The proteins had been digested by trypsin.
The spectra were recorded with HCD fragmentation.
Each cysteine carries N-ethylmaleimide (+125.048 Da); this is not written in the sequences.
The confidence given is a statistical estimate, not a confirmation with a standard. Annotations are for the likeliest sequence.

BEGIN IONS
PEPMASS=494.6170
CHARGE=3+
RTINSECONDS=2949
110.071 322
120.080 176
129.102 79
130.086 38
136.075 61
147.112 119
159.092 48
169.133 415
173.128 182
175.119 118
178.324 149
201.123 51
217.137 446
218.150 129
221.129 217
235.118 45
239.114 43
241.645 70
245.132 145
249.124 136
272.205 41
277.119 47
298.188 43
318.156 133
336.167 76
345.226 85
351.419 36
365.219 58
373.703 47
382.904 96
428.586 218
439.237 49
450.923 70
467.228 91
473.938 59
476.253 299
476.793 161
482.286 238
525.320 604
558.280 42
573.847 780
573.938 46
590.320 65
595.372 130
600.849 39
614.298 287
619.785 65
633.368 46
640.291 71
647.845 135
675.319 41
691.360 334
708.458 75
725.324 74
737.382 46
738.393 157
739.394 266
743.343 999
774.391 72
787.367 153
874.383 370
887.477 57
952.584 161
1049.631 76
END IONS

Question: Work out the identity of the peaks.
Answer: y1 = 175.119; y3 = 345.226; y4 = 482.286; y4++ = 241.645; y5 = 595.372; y5++ = 298.188; y6 = 708.458; y8 = 952.584; y8++ = 476.793; y9 = 1049.631; y9++ = 525.320; y10++ = 573.847; y11+++ = 428.586; b3 = 336.167; b7 = 774.391; b8 = 887.477; b3-H2O = 318.156; int(PPPF) = 439.237; imm(H) = 110.071; imm(F) = 120.080

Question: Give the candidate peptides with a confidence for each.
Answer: PTHPPPFLLHAVR
Estimated probability: 0.99